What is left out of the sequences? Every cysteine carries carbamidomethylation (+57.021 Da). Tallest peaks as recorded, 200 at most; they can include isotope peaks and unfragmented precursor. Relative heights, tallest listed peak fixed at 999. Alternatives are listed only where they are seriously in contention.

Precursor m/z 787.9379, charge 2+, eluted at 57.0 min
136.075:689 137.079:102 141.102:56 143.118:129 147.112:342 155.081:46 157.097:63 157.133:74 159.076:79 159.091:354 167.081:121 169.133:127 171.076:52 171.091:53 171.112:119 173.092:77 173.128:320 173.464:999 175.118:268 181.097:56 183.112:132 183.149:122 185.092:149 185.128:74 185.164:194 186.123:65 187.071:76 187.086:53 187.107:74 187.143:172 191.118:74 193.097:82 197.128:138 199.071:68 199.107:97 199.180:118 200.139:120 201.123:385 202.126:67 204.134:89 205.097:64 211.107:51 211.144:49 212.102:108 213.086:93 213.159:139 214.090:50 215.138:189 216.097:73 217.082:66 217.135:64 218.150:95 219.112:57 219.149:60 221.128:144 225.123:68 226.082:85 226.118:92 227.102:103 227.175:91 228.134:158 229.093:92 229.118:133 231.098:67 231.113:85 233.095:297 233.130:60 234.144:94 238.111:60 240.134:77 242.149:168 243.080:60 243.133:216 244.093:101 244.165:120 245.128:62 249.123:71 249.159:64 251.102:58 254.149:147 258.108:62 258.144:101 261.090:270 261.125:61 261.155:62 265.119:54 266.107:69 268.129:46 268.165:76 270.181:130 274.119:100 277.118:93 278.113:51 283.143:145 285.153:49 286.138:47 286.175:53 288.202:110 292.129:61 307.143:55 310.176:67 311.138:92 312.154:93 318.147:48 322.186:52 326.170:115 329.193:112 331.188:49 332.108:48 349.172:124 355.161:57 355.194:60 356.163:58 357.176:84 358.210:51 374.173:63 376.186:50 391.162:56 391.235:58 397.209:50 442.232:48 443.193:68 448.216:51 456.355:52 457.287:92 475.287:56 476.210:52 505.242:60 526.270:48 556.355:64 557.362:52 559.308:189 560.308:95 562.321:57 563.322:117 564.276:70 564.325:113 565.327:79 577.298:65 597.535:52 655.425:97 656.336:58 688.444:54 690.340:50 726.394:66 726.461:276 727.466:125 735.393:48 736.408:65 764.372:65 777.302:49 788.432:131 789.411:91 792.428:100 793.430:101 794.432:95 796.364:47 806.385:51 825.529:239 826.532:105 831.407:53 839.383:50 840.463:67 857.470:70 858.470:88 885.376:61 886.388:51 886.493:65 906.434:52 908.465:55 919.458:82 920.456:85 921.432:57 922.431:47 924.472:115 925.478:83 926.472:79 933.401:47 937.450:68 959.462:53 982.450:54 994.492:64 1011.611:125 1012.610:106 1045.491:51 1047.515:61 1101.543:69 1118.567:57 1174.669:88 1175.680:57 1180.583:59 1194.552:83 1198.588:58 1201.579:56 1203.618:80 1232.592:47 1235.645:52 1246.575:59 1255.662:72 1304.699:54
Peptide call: GTLEYWVAVVKPGR
Confidence: 99%
Next best: none in contention
Molecular formula: C74H115N19O19
Calculated monoisotopic mass: 1573.8617 Da
Precursor mass error: -0.3 ppm
Intensity explained: 18%
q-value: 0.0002
Observed mass: 1573.861 Da
Residues the ladder does not order: G1-T2, L3-E4, P12-G13
Peak identities: 136.075: imm. Y, 159.091: imm. W, 726.461: y7, 175.118: y1, 825.529: y8, 254.149: b3-H2O, 270.181: internal-VAV, 727.466: y7 M+1, 1011.611: y9, 244.165: a3, 329.193: y3, 1012.610: y9 M+1, 826.532: y8 M+1, 137.079: imm. Y M+1, 655.425: y6, 457.287: y4, 1174.669: y10, 920.456: b8, 159.076: b2, 556.355: y5, 1175.680: y10 M+1, 831.407: b7-H2O

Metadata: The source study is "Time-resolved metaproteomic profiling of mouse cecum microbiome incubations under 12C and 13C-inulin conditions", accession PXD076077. The peptides come from proteins digested with trypsin. Setup: Orbitrap Fusion, HCD.